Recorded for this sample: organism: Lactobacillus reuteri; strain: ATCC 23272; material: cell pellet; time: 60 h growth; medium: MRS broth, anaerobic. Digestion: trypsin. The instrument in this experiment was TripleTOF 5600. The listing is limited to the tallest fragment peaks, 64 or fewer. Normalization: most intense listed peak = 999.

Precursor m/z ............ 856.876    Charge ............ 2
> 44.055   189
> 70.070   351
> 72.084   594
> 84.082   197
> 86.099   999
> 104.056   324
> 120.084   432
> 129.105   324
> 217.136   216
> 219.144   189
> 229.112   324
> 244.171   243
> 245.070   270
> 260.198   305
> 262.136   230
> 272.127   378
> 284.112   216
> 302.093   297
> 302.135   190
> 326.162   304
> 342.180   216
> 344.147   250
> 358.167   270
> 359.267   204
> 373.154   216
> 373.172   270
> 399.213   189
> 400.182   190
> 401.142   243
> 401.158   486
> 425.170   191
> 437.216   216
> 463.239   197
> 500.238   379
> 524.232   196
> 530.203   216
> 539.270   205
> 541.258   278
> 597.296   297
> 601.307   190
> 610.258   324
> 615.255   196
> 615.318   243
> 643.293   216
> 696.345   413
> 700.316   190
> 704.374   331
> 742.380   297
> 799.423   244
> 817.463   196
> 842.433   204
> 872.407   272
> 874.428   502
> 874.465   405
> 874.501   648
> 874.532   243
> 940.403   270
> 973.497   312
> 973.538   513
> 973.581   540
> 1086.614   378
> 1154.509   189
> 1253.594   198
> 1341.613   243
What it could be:
- GVDTSVDVVEGMSFDR (prob. 90%)
Modifications: none; Molecular formula: C71H113N19O28S; Monoisotopic mass: 1711.7723 Da; Backbone bonds with an ion: 8 of 15; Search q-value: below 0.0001; Protein match: Chaperonin GroEL (groEL, A5VIE9); Protein positions: 180-195; Observed mass: 1711.737 Da; Stretches of unproven order: G1-D3, D7-V8, E10-M12, F14-R16
Peak identities: {"129.105": "a2", "272.127": "b3", "373.172": "b4", "437.216": "y3", "524.232": "y4", "541.258": "b6-18", "872.407": "b9", "940.403": "y8", "1154.509": "y10", "1253.594": "y11"}